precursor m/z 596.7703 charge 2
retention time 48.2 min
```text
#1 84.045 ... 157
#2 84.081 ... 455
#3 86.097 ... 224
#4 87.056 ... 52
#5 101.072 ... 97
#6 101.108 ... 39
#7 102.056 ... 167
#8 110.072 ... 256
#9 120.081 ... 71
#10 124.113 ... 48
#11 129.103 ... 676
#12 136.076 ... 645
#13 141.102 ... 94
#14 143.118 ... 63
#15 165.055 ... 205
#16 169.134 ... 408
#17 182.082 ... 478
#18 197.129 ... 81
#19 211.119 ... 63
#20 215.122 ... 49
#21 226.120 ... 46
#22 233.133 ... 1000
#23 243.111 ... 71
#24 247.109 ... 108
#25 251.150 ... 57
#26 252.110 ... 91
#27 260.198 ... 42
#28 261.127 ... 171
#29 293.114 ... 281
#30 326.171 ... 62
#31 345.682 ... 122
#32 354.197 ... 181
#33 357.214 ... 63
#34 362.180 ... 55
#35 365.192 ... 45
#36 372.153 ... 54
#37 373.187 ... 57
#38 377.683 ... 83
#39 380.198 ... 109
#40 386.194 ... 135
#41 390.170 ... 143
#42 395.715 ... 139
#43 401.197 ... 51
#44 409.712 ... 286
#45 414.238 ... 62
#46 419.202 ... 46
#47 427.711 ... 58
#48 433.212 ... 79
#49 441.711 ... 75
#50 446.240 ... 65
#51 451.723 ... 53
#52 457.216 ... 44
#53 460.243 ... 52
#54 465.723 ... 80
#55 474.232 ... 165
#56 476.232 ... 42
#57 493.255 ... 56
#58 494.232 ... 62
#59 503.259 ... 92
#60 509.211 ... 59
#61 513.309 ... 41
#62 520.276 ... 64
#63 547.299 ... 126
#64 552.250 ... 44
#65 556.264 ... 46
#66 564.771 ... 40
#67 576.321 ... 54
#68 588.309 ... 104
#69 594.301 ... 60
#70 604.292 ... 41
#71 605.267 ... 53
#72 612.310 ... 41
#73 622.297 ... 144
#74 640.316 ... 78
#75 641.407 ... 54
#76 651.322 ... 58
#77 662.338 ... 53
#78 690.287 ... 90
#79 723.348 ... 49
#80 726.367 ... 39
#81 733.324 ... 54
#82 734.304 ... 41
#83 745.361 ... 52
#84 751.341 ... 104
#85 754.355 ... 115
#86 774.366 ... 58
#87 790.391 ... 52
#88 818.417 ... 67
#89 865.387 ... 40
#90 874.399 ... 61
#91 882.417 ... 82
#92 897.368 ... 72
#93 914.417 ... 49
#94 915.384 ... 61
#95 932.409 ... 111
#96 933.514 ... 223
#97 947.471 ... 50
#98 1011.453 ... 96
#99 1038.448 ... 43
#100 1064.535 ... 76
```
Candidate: M[Oxidation]IELHNQEY [0.99]
Mods: oxidation on M1 | Formula: C51H77N13O18S | Mass error: +2.5 ppm | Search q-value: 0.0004 | Neutral mass: 1191.526 Da
Fragment matches: immonium E-H2O at 84.045; immonium L/I at 86.097; immonium N at 87.056; immonium Q at 101.072; immonium E at 102.056; immonium H at 110.072; immonium Y at 136.076; y1 at 182.082; b2-CH4SO at 197.129; a2 at 233.133; b2 at 261.127; y2-H2O at 293.114; b3-CH4SO at 326.171; int(LHN) at 365.192; int(NQE) at 372.153; b6++ at 377.683; b3 at 390.170; b7++ at 441.711; int(LHNQ) at 493.255; b4 at 503.259; int(HNQE) at 509.211; precursor-CH4SO++ at 564.771; b5-H2O at 622.297; b5 at 640.316; y5 at 690.287; a6 at 726.367; b6 at 754.355; b7-CH4SO at 818.417; b7-NH3 at 865.387; b7 at 882.417; y7-NH3 at 915.384; y7 at 932.409; b8 at 1011.453

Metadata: Material from Homo sapiens was analysed. Experimental condition: extract: MHC class I immunoprecipitated peptides. No protease was added before measurement. Data acquired on orbitrap.